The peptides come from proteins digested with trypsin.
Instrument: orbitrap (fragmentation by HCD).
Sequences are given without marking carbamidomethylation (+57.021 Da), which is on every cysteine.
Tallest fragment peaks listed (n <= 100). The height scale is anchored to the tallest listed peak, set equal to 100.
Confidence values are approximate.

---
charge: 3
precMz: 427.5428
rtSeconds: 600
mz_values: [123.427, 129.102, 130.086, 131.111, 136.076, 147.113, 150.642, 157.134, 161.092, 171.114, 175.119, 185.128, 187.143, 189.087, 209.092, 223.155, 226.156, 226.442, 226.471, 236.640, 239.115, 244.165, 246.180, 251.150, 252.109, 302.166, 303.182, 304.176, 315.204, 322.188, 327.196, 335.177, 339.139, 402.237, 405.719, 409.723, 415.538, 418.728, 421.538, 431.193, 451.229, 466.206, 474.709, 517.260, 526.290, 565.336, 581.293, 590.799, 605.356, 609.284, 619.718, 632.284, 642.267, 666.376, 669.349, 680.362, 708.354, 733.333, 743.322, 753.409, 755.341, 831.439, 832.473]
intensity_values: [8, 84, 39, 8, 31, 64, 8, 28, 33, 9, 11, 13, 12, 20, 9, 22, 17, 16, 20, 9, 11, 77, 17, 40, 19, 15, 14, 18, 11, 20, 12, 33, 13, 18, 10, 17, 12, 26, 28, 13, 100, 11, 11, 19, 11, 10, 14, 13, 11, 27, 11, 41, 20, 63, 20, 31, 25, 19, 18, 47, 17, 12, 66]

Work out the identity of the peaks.
147.113 y_1, 244.165 y_2, 315.204 y_3, 402.237 y_4, 517.260 y_5, 632.284 y_6, 733.333 y_7, 251.150 b_2, 322.188 b_3, 451.229 b_4, 129.102 y_1-H2O, 130.086 y_1-NH3, 226.156 y_2-H2O, 304.176 b_3-H2O, 431.193 b_8-H2O++, 474.709 b_9-H2O++, 223.155 a_2, 421.538 parent-H2O+++

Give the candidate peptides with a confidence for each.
{"HLAEPTDDSAPK": "near certain, 99%"}

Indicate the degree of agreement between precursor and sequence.
The calculated m/z comes out at 427.5421, for an error of +1.7 ppm.

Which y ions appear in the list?
y1, y2, y3, y4, y5, y6 and y7.